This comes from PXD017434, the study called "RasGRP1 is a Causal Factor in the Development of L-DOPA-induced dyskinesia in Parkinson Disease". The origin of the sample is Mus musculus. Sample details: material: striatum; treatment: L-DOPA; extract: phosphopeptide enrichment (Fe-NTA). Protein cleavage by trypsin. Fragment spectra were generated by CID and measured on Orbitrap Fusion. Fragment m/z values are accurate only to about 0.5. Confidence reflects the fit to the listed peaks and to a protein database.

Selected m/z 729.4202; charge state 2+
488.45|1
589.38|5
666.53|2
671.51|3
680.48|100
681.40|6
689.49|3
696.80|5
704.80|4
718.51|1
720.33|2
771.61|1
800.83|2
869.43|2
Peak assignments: [(589.38, "y4"), (869.43, "b3"), (771.61, "b3-H3PO4"), (680.48, "parent-H3PO4++"), (720.33, "parent-H2O++")]
Candidates:
1. [TMT6plex]-K[TMT6plex]S[Phospho]DGGVK[TMT6plex] (90%)
Elemental formula: C52[13C]12H112N12[15N]3O20P
Theoretical neutral mass: 1456.8259 Da
Precursor error: -0.1 ppm
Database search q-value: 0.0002
Observed mass: 1456.826 Da
Residues whose order the peaks leave open: K1-D3, G4-K7